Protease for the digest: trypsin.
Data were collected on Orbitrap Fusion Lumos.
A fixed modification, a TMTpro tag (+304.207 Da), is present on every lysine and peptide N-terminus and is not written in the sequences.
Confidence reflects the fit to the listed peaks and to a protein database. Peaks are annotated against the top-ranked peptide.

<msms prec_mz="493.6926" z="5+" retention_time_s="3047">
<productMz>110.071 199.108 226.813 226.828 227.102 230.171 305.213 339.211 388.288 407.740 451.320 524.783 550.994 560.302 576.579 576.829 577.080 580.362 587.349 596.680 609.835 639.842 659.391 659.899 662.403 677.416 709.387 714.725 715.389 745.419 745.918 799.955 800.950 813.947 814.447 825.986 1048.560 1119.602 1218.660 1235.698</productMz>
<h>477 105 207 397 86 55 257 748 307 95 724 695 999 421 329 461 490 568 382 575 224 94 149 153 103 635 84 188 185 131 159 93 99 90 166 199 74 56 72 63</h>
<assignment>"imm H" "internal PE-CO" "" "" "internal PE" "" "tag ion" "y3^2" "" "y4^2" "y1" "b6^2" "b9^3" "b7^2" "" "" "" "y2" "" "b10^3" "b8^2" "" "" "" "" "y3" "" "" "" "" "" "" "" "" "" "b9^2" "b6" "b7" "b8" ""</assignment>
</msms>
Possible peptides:
1. RETLEDAVKHPEK | almost certain
Formula: C90[13C]21H185N23[15N]6O32; Calculated mass: 2463.4267 Da; Error: -0.0 ppm; Matched intensity: 62%; Bonds covered: 7 of 12; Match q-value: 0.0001